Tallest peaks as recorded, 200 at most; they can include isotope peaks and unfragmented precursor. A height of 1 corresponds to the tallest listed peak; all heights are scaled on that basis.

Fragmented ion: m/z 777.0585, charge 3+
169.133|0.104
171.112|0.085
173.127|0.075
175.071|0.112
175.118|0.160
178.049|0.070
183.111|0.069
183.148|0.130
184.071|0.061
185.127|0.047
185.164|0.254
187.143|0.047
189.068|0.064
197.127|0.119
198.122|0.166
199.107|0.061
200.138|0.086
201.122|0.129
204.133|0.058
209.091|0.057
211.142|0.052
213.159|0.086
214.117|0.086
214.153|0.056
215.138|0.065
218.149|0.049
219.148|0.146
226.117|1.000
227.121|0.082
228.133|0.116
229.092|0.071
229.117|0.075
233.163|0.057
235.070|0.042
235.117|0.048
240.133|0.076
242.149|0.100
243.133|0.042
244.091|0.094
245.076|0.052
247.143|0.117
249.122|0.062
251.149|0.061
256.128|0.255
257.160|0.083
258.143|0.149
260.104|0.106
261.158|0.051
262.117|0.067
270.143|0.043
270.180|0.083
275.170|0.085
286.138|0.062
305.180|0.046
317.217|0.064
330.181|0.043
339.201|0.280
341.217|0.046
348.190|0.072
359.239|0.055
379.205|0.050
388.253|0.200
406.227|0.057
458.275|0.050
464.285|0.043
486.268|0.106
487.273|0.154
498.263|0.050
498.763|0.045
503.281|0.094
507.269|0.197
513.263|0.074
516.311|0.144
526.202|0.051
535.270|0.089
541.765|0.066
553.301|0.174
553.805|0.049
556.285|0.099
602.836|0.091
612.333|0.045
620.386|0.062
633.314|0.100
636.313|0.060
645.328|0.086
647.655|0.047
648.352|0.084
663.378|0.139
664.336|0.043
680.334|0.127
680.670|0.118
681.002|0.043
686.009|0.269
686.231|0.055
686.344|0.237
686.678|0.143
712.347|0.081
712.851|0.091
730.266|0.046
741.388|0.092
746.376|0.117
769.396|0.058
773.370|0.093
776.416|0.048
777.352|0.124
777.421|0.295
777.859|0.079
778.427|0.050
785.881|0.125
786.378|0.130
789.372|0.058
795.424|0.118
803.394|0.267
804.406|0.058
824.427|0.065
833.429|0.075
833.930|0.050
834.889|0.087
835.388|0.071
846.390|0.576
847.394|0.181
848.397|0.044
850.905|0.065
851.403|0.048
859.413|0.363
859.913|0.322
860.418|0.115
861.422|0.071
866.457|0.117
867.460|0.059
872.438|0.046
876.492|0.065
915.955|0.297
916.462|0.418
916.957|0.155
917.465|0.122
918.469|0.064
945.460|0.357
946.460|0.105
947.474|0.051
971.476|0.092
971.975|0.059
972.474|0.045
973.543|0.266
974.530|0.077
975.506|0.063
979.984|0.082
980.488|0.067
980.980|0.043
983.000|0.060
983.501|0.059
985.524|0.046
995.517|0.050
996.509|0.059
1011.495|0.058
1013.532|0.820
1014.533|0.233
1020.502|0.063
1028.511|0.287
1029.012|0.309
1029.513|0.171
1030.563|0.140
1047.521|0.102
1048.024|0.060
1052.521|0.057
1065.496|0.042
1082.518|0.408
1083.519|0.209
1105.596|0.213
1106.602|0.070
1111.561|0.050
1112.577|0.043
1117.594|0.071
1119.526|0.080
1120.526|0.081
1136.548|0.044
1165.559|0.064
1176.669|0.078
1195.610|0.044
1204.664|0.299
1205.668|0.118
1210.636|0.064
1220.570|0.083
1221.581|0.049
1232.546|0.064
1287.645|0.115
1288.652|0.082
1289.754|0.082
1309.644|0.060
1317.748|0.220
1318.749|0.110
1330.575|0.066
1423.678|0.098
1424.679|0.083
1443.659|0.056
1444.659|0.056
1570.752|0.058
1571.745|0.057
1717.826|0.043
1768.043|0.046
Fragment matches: 275.170 (y2) | 388.253 (y3) | 503.281 (y4) | 789.372 (y7) | 846.390 (y8) | 945.460 (y9) | 1082.518 (y10) | 541.765 (y10²⁺) | 1195.610 (y11) | 1309.644 (y12) | 1423.678 (y13) | 712.347 (y13²⁺) | 1570.752 (y14) | 785.881 (y14²⁺) | 1717.826 (y15) | 859.413 (y15²⁺) | 915.955 (y16²⁺) | 979.984 (y17²⁺) | 1028.511 (y18²⁺) | 686.009 (y18³⁺) | 175.071 (b2) | 612.333 (b6) | 1020.502 (b9) | 257.160 (y2-H2O) | 258.143 (y2-NH3) | 1065.496 (y10-NH3) | 850.905 (y15-NH3²⁺) | 971.476 (y17-NH3²⁺) | 256.128 (b3-H2O) | 741.388 (b7-H2O) | 214.117 (int. VGG) | 229.092 (int. GGN) | 339.201 (int. PQI) | 486.268 (int. PQIF) | 686.344 (y18³⁺ M+1) | 686.678 (y18³⁺ M+2) | 712.851 (y13²⁺ M+1) | 786.378 (y14²⁺ M+1) | 847.394 (y8 M+1) | 848.397 (y8 M+2) | 851.403 (y15-NH3²⁺ M+1) | 859.913 (y15²⁺ M+1) | 860.418 (y15²⁺ M+2) | 916.462 (y16²⁺ M+1) | 916.957 (y16²⁺ M+2) | 917.465 (y16²⁺ M+3) | 946.460 (y9 M+1) | 971.975 (y17-NH3²⁺ M+1) | 972.474 (y17-NH3²⁺ M+2) | 980.488 (y17²⁺ M+1) | 1029.012 (y18²⁺ M+1) | 1029.513 (y18²⁺ M+2) | 1083.519 (y10 M+1) | 1424.679 (y13 M+1) | 1571.745 (y14 M+1)
Peptide matches:
- SSVPQIFFNNIHVGGNDDLQK - confident
Modifications: none
Formula: C103H157N29O33
Calculated monoisotopic mass: 2328.1499 Da
Intensity explained: 37%
Cleavages seen: 16 of 20
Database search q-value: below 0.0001
Measured neutral mass: 2328.154 Da
Residues the ladder does not order: G15-D17, Q20-K21
Apparently also in the isolation window: IVGLDQVSTGENSGPVNFGAAGLK, charge 3, m/z 777.40; its peaks: 213.159 (b2) | 270.180 (b3) | 317.217 (y3) | 516.311 (y6) | 663.378 (y7) | 777.421 (y8) | 876.492 (y9) | 973.543 (y10) | 1030.563 (y11) | 1117.594 (y12)

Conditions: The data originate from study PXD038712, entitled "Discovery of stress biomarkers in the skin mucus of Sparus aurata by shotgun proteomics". In terms of species, the sample is from Sparus aurata. Experimental condition: material: skin mucus; treatment: hypoxia. Digest: trypsin. Measured on Q Exactive.